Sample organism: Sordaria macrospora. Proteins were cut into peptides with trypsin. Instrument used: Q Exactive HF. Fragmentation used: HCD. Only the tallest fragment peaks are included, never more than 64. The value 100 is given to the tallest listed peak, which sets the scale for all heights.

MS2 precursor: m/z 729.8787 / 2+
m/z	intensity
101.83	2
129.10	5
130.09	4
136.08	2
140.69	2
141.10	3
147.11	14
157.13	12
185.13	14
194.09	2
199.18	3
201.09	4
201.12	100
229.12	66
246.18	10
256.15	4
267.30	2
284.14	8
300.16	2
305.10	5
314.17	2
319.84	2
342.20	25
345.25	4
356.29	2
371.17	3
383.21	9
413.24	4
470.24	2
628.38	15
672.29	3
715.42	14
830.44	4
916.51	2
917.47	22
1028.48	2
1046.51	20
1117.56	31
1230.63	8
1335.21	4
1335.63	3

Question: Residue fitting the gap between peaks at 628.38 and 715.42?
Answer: Difference 87.04, in line with serine (S) (residue mass 87.03).

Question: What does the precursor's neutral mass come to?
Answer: (m/z − 1.00728) × 2 = 1457.743 Da.

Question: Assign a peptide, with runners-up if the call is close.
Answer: DILAESDSPWVVK
Conf.: 99%
Next best: none found

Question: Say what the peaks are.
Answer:
m/z 129.10: y1-H2O
m/z 130.09: y1-NH3
m/z 147.11: y1
m/z 157.13: int. LA-CO
m/z 185.13: int. LA
m/z 201.12: a2
m/z 229.12: b2
m/z 246.18: y2
m/z 256.15: int. PW-CO
m/z 284.14: int. PW
m/z 314.17: int. LAE
m/z 342.20: b3
m/z 345.25: y3
m/z 371.17: int. SPW
m/z 383.21: int. PWV
m/z 413.24: b4
m/z 470.24: int. SPWV
m/z 628.38: y5
m/z 715.42: y6
m/z 830.44: y7
m/z 917.47: y8
m/z 1046.51: y9
m/z 1117.56: y10
m/z 1230.63: y11